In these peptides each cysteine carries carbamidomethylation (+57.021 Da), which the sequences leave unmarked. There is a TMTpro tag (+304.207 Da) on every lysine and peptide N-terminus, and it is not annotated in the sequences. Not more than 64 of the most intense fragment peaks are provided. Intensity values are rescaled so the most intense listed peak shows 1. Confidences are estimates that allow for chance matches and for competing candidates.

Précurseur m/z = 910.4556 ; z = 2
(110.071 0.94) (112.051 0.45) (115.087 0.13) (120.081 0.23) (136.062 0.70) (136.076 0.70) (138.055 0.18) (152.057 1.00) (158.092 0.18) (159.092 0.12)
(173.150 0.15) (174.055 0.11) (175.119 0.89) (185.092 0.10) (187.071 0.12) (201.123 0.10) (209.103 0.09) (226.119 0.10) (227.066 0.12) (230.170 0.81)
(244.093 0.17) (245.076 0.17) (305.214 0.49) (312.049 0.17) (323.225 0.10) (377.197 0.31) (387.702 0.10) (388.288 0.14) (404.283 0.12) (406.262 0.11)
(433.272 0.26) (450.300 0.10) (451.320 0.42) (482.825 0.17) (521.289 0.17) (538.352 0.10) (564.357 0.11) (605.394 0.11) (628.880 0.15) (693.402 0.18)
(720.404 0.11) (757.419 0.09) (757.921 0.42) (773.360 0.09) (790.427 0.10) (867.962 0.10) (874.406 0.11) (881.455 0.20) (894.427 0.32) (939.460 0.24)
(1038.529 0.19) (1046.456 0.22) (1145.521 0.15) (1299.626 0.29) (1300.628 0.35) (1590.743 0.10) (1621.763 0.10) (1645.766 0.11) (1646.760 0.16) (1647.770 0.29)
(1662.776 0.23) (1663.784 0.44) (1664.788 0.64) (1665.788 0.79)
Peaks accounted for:
175.12	y1+ +R
377.20	y3+ +AM
881.46	y7+
1299.63	y11+
406.26	b1+ +T
521.29	b2+ +D
939.46	b6+
1038.53	b7+ +V
158.09	y1-NH3+
136.08	imm Y
305.21	tag ion
1300.63	y11+ isotope
Possible sequences:
1) TDSTTEVIYEAMR (confident, 99%)
Formula: C71[13C]7H127N17[15N]2O28S
Theoretical neutral mass: 1818.8994 Da
Bonds covered: 6 of 12
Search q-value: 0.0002
Taxon: Homo sapiens
Measured neutral mass: 1818.897 Da
Stretches of unproven order: S3-E6, I8-E10, A11-M12

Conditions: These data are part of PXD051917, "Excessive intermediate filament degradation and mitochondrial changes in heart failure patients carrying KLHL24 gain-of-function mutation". The origin of the sample is Homo sapiens. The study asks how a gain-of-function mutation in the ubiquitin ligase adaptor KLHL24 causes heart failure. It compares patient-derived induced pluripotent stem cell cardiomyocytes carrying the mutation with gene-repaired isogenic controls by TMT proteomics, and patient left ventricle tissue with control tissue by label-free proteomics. Digestion: trypsin. Instrument = Orbitrap Exploris 480; fragmentation = HCD.